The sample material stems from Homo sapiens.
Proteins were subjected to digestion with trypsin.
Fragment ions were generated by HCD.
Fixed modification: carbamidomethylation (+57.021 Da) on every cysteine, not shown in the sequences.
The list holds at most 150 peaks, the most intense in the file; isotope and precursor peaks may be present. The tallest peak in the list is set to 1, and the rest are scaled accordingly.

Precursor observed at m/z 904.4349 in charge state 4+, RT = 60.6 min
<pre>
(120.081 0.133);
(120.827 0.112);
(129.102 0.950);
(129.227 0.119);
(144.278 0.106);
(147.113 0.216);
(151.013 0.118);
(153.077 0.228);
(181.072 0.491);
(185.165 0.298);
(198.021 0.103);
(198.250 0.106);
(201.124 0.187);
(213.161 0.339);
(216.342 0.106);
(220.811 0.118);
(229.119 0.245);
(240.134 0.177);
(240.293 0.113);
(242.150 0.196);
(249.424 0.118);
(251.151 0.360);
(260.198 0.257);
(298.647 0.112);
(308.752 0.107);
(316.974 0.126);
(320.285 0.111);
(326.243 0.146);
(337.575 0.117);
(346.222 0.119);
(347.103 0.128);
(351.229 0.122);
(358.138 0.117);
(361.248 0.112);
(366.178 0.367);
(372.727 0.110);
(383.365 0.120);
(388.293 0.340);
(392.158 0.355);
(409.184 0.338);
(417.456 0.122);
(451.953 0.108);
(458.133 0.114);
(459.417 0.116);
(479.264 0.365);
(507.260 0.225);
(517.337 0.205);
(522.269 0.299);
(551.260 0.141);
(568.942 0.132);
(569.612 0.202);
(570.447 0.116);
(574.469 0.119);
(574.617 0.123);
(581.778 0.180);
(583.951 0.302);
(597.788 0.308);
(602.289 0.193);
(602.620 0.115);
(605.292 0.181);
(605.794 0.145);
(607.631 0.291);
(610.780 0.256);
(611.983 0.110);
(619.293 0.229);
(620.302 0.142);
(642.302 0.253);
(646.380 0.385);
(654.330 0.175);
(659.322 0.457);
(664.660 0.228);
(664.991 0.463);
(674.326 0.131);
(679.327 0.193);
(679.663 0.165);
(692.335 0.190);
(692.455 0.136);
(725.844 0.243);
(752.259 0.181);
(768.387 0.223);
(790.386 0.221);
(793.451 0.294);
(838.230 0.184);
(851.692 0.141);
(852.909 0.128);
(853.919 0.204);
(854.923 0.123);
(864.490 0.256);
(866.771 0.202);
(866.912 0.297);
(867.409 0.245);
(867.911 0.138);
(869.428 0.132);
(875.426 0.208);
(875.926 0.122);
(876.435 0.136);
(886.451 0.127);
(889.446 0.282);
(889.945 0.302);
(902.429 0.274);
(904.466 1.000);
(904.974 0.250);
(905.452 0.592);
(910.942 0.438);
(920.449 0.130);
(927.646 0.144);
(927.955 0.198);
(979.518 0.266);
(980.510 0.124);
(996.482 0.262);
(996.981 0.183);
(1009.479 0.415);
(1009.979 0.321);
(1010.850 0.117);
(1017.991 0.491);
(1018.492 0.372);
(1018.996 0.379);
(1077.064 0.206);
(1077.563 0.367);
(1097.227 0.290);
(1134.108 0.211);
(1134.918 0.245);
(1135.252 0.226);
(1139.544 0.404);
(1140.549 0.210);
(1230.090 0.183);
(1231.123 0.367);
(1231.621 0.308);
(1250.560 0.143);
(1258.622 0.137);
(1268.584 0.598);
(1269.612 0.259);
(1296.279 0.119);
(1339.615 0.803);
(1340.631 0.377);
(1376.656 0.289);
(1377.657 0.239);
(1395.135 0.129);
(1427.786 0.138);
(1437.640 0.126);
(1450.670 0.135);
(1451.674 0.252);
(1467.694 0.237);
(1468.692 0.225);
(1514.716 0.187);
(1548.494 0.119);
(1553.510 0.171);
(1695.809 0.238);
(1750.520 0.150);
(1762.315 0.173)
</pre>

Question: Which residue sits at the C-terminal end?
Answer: The residue is lysine (K).

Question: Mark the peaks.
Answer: F immonium (120.081) | y1-18 (129.102) | y1 (147.113) | a1 (153.077) | b1 (181.072) | ID-28 internal (201.124) | ID internal (229.119) | LQ internal (242.150) | IH internal (251.151) | y2 (260.198) | CDA internal (347.103) | DGNA internal (358.138) | DIH internal (366.178) | y3 (388.293) | b3 (409.184) | IDIH internal (479.264) | y4 (517.337) | b4 (522.269) | b15(3+) (583.951) | b16(3+) (607.631) | b10-17(2+) (610.780) | b10(2+) (619.293) | y5 (646.380) | b5 (659.322) | PENTHI internal (692.335) | y12-17(2+) (725.844) | y6 (793.451) | y7 (864.490) | b15-17(2+) (866.912) | b15-17(2+) M+1 (867.409) | b15-17(2+) M+2 (867.911) | b15(2+) (875.426) | b15(2+) M+1 (875.926) | b15(2+) M+2 (876.435) | b16-17(2+) (902.429) | b16(2+) (910.942) | y8 (979.518) | b18-17(2+) (1009.479) | b18-17(2+) M+1 (1009.979) | b18(2+) (1017.991) | b18(2+) M+1 (1018.492) | b18(2+) M+2 (1018.996) | y9 (1139.544) | y9 M+1 (1140.549) | b22-17(2+) (1230.090) | y10-18 (1250.560) | y10 (1268.584) | y11 (1339.615) | y12-17 (1450.670) | y12 (1467.694) | y12 M+1 (1468.692) | y14 (1695.809)

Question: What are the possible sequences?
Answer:
#1 [Carbamyl]-HIDIHPENTHILDGNAVDLQAECDAFEEKIK	confident

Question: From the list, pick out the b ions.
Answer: b1, b3, b4, b5, b10, b15, b16 and b18.

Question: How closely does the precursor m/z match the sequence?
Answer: From the calculated m/z, 904.4350, an error of -0.1 ppm follows.

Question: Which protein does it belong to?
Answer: Glucosamine-6-phosphate deaminase 1 (GNPDA1, P46926), residues 96 to 126.

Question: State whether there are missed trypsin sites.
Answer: 1 missed, following K29.